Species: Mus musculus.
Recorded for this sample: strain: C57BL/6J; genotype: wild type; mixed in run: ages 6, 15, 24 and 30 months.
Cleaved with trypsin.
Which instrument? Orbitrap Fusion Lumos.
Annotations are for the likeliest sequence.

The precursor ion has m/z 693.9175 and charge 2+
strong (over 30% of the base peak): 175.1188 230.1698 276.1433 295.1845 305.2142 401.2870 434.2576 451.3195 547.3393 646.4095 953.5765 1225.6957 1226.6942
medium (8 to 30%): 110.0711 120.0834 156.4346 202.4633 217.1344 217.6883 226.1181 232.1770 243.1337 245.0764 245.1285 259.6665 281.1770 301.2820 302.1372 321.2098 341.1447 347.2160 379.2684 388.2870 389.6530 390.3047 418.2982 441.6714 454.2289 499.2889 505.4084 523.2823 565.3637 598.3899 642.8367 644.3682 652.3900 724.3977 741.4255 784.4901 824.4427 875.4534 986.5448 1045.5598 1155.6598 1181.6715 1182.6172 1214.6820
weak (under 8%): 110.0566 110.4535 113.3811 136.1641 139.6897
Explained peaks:
y1 175.1188
y3 401.2870
y5 644.3682
y6 741.4255
y8 953.5765
b1 434.2576
b2 547.3393
b3 646.4095
b6 986.5448
y4-17 499.2889
y6-17 724.3977
int(PQD) 341.1447
int(PQDL) 454.2289
intact tag 305.2142
Possible identities:
#1 [TMTpro]-ELVPQDLIR, 98%
Mods: a TMTpro tag on the N-terminus | Formula: C56[13C]7H108N14[15N]2O18 | Share of listed intensity explained: 33% | Bond coverage: 6 of 8 | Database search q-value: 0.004 | Taxon: Mus musculus | Measured neutral mass: 1385.820 Da